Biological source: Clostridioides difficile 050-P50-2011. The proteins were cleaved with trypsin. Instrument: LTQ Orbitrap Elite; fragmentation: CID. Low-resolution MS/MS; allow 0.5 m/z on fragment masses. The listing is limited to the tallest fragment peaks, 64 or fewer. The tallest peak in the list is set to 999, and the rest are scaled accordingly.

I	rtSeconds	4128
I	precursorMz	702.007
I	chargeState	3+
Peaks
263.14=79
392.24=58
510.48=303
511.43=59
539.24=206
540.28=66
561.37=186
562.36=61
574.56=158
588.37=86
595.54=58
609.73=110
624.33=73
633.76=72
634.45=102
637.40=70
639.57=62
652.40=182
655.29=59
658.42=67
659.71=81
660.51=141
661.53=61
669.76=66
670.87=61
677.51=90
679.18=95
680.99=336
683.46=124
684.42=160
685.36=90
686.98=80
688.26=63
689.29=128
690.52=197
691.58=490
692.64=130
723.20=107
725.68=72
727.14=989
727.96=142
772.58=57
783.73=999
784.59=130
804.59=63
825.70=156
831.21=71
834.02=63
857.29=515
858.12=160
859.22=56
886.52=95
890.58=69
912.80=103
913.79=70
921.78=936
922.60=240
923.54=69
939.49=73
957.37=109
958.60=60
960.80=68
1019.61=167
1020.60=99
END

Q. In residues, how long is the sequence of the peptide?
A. Number of residues: 18.

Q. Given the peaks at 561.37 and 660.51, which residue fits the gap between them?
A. The distance between the peaks is 99.14, which fits the residue mass of valine (V), 99.07.

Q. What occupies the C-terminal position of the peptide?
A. R = arginine.

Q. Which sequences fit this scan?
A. DM[+15.9949]EFIAYAKPDFVTIDGR
Probability correct: 99%
Alternative assignments: none

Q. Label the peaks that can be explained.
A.
263.14 b2+
392.24 b3+
510.48 y9++
539.24 b4+
540.28 b4+ 13C
561.37 y5+
562.36 y5+ 13C
574.56 y10++
634.45 b5-H2O+
652.40 b5+
660.51 y6+
661.53 y6+ 13C
691.58 y12++
723.20 b12++ or b6+
727.14 y13++
772.58 b13++
783.73 y14++
857.29 y15++
886.52 b7+
921.78 y16++
939.49 b8-H2O+
957.37 b8+
1019.61 y9+
1020.60 y9+ 13C

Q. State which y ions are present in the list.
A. y5, y6, y9, y10, y12, y13, y14, y15 and y16.

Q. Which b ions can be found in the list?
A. b2, b3, b4, b5, b7, b8 and b13.